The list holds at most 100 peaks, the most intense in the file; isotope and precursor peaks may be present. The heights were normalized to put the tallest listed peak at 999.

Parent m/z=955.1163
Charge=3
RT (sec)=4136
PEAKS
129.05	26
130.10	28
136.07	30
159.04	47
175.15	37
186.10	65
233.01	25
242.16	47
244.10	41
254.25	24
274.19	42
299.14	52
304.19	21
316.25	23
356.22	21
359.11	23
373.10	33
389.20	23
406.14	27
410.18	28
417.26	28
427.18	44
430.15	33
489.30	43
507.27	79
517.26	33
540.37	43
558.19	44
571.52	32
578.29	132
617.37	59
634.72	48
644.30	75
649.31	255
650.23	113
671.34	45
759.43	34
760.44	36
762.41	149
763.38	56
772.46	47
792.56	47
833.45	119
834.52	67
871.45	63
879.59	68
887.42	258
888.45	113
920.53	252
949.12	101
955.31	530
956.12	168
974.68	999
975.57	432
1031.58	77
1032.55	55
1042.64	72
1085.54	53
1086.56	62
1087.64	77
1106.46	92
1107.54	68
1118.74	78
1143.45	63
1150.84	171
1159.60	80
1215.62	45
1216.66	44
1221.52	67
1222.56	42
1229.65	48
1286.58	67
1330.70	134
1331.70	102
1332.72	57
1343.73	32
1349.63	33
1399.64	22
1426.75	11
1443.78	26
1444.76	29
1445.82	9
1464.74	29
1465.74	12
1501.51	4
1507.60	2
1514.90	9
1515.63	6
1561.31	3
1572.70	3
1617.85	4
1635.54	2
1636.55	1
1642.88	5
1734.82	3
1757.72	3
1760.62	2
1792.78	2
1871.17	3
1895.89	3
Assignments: 887.42 b9, 649.31 y6, 920.53 y9, 762.41 y7, 578.29 y5, 833.45 y8, 888.45 b9 isotope, 650.23 y6 isotope, 949.12 parent-H2O^3, 1106.46 y10, 507.27 y4, 879.59 b18^2, 1107.54 y10 isotope, 1221.52 y11, 1286.58 b14, 834.52 y8 isotope, 1143.45 b23^2, 763.38 y7 isotope, 1085.54 b11, 159.04 immonium W, 772.46 b8, 671.34 b7, 558.19 b6, 489.30 y4-H2O, 1222.56 y11 isotope, 175.15 y1, 1349.63 y12, 1464.74 y13, 417.26 y8^2, 406.14 y3, 254.25 y4^2, 389.20 y3-NH3, 1399.64 b15, 1465.74 y13 isotope, 1642.88 b17, 1757.72 b18
Best hit: SGARGELTDPTGSGLDQDWSAIAATQCR
Confidence: secure, 99%
Modified residues: none; Theoretical neutral mass: 2862.3202 Da; Precursor mass error: +2.4 ppm; Share of listed intensity explained: 38%; Backbone bonds with an ion: 18 of 27; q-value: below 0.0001; Source protein: Inositol 1,4,5-trisphosphate-gated calcium channel ITPR3 (Itpr3, P70227); Residues: 1700-1727; Neutral mass: 2862.327 Da; Order not fixed by the main ion series: S1-E6, P10-T11, G12-G14, Q26-C27

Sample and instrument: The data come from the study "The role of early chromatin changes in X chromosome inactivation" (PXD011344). Biological source: Mus musculus. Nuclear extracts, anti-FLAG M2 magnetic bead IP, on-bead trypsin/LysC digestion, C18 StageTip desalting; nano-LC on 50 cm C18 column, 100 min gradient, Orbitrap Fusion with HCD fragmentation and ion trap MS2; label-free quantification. Sample conditions: strain: TX1072 female embryonic stem cell line or derived clone; material: embryonic stem cell nuclear extract; extract: anti-FLAG immunoprecipitation, on-bead digest. Enzymatic digestion was performed using trypsin. These are HCD spectra acquired on Orbitrap Fusion. Low-resolution MS/MS; allow 0.5 m/z on fragment masses.